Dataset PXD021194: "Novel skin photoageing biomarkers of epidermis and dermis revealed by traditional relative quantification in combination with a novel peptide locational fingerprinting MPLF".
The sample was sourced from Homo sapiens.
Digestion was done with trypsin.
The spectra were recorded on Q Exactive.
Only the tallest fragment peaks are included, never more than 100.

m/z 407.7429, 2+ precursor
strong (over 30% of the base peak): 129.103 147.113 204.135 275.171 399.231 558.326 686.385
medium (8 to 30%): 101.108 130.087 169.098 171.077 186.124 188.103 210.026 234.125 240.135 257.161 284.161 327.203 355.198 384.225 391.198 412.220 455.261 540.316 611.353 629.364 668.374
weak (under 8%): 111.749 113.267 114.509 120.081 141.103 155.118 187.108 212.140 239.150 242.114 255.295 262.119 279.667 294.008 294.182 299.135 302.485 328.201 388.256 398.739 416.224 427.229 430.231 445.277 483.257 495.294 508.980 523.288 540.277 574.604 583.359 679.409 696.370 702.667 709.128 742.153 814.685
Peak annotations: 147.113: y1 +K, 204.135: y2 +G, 558.326: y5 +PEK, 279.667: y5(2+), 629.364: y6 +A, 686.385: y7 +G, 186.124: b2 +KG, 257.161: b3 +A, 483.257: b5 +PE, 611.353: b6 +K, 668.374: b7 +G, 129.103: y1-18, 130.087: y1-17, 187.108: y2-17, 540.316: y5-18, 169.098: b2-17, 239.150: b3-18, 240.135: b3-17, 101.108: a1, 455.261: a5, 583.359: a6, 398.739: parent-18(2+), 399.231: parent-17(2+), 355.198: int PEK, 412.220: int PEKG
First choice: KGAPEKGK - favoured